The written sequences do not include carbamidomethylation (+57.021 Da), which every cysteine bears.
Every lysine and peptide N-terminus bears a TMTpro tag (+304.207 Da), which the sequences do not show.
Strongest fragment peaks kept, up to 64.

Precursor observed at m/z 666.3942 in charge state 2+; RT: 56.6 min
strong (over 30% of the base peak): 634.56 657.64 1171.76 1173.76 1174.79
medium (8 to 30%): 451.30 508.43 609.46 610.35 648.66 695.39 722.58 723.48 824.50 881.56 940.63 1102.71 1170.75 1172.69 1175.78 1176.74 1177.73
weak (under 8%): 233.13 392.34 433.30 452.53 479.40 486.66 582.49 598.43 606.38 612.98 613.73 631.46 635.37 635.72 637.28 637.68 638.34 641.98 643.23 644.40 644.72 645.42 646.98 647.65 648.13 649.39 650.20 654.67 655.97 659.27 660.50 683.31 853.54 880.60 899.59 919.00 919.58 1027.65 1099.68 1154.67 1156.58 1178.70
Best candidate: SSMLTGK [99%]
Chemical formula: C45[13C]14H104N10[15N]4O17S
Calculated mass: 1330.7776 Da
Precursor mass error: -2.8 ppm
Share of listed intensity explained: 26%
Cleavages seen: 6 of 6
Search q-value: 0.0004
Protein match: Extracellular sulfatase Sulf-1 (SULF1, Q8IWU6)
Protein positions: 92-98
Protein's organism: Homo sapiens
Explained peaks:
ion	m/z
y2	508.43
y3	609.46
y4	722.58
y6	940.63
b1	392.34
b2	479.40
b3	610.35
b4	723.48
b5	824.50
b6	881.56
y1-H2O	433.30
a3	582.49
y1 or a2	451.30
p-H2O²⁺	657.64

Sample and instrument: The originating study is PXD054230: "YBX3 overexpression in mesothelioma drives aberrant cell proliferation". The sample material stems from Homo sapiens. Conditions of this sample: material: cultured cells; extract: OOPS interface (RNA-bound proteins); mixed conditions: mesothelioma patient-derived cell lines 7T, 8T, 13T and healthy primary control cells. Protein digestion was performed with trypsin. These are CID spectra acquired on Orbitrap Fusion Lumos. Fragments were measured at unit resolution, so match them within 0.5 m/z.